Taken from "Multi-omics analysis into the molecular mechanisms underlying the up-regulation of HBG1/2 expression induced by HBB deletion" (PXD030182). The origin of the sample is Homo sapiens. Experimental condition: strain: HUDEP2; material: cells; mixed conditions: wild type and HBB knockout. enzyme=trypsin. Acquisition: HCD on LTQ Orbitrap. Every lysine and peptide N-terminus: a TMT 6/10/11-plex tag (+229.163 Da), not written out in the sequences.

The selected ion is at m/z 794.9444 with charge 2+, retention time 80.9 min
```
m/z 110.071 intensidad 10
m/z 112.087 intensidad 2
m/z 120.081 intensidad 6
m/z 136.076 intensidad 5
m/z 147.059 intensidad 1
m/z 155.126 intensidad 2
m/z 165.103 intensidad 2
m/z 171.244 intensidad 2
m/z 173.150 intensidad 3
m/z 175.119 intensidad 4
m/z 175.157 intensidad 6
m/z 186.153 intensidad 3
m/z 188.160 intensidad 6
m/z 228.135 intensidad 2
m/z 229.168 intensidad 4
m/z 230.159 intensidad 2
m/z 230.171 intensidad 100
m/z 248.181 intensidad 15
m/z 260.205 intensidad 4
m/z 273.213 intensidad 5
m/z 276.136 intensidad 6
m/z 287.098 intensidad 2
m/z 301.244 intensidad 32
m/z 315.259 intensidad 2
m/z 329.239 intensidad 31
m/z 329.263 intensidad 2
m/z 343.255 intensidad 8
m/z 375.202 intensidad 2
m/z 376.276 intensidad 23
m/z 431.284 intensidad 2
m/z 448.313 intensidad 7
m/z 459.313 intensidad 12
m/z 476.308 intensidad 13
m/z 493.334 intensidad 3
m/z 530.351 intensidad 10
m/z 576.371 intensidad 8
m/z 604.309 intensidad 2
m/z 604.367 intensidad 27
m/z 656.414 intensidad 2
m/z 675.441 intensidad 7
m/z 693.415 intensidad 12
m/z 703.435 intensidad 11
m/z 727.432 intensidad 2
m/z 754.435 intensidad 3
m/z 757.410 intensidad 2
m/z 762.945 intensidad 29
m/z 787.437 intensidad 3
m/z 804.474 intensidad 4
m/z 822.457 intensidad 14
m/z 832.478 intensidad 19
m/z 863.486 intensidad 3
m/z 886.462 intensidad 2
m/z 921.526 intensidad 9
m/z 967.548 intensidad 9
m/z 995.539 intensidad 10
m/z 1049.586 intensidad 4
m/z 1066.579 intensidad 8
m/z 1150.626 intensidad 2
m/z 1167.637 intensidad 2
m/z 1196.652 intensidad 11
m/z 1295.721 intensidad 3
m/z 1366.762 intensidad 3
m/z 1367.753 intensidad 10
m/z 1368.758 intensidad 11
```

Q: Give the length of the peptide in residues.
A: Length: 9 residues.

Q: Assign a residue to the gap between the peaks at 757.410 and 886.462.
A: Delta = 129.052; match: glutamate (E) (residue mass 129.043).

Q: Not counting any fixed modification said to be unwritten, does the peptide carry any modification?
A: Yes, oxidation on M8.

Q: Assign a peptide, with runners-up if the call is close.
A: VFQVEYAM[Oxidation]K, probability 0.99

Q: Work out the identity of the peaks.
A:
- Imm-F, 120.08
- Imm-Y, 136.08
- whole tag, 230.17
- a_1, 301.24
- b_1, 329.24
- internal-FQV, 375.20
- y_1, 376.28
- a_2, 448.31
- y_2-CH4SO, 459.31
- b_2, 476.31
- y_3-CH4SO, 530.35
- a_3, 576.37
- b_3, 604.37
- a_4, 675.44
- y_4-CH4SO, 693.42
- b_4, 703.44
- y_4, 757.41
- parent-CH4SO^2, 762.95
- y_5-CH4SO, 822.46
- b_5, 832.48
- y_5, 886.46
- y_6-CH4SO, 921.53
- a_6, 967.55
- b_6, 995.54
- y_7-CH4SO, 1049.59
- b_7, 1066.58
- y_8-CH4SO, 1196.65

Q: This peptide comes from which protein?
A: Proteasome subunit alpha type-3 (PSMA3, P25788), residues 21 to 29.

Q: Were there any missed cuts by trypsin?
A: None present.

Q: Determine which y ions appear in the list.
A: y1, y4 and y5.